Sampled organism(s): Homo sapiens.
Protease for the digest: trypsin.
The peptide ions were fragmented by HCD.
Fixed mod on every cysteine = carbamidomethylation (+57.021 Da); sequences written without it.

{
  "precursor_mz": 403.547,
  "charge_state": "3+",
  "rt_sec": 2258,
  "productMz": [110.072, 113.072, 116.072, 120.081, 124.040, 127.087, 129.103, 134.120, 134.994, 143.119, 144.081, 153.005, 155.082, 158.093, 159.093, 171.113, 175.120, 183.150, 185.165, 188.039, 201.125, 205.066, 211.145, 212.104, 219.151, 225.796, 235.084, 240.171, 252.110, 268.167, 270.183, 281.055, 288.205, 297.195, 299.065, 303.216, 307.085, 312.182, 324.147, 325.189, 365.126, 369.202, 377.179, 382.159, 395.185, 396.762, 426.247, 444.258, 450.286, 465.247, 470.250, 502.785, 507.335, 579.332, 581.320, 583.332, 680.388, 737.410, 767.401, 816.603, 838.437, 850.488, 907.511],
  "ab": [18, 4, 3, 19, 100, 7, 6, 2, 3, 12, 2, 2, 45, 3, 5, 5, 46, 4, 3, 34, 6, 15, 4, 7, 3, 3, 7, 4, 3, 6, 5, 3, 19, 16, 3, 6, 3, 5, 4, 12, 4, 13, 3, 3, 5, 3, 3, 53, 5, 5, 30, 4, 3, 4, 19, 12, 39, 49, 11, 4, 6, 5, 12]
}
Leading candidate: GM(ox)PGLGPITGHR
Match confidence: near certain, 99%
Mods: oxidation on M2
Matched intensity: 36%
Residues the ladder does not order: G1-M2
Labelled peaks:
| m/z | ion |
|---|---|
| 110.07 | immonium H |
| 158.09 | y1-17 |
| 175.12 | y1 |
| 205.07 | b2 |
| 268.17 | int. PGL |
| 312.18 | y2 |
| 325.19 | int. PGLG |
| 369.20 | y3 |
| 465.25 | b6-64 |
| 470.25 | y4 |
| 502.79 | y10^2+ |
| 583.33 | y5 |
| 680.39 | y6 |
| 737.41 | y7 |
| 850.49 | y8 |
| 907.51 | y9 |